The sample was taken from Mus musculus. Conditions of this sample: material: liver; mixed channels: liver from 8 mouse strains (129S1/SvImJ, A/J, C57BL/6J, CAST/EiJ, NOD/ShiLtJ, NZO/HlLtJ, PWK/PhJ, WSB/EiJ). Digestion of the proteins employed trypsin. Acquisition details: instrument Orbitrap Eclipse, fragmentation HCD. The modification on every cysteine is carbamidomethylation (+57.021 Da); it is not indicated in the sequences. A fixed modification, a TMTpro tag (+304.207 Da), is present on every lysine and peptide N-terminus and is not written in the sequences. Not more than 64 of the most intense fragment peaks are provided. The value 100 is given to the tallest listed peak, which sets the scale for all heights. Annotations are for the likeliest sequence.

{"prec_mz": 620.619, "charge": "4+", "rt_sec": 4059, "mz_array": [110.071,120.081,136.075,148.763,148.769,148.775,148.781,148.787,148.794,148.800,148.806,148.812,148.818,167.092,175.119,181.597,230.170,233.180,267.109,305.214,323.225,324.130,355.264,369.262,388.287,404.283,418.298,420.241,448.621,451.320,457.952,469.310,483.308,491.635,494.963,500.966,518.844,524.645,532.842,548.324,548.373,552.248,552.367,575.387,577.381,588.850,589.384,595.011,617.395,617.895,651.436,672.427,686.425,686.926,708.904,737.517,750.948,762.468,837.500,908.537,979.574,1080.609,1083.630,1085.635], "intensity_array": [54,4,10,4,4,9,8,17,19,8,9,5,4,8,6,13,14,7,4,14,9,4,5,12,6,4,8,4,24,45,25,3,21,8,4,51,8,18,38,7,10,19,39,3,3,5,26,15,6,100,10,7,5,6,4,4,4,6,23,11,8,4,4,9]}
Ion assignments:
* 451.320 = y1
* 552.367 = y2
* 651.436 = y3
* 837.500 = y5
* 908.537 = y6
* 979.574 = y7
* 737.517 = b1
* 369.262 = b1++
* 483.308 = b3++
* 532.842 = b4++
* 589.384 = b5++
* 617.895 = b6++
* 686.425 = b7++
* 457.952 = b7+++
* 750.948 = b8++
* 500.966 = b8+++
* 524.645 = b9+++
* 548.324 = b10+++
* 762.468 = y4-H2O
* 267.109 = int(HE)
* 324.130 = int(GHE)
* 110.071 = imm H
* 305.214 = cleaved tag
* 686.926 = b7++ M+1
Best hit: KPMVLGHEAAGT[Formyl]VTK
Estimated probability: 90%
Modified residues: formylation on T12; Chemical formula: C92[13C]21H190N22[15N]6O30S; Measured neutral mass: 2478.447 Da; Residues the ladder does not order: P2-M3, G11-T12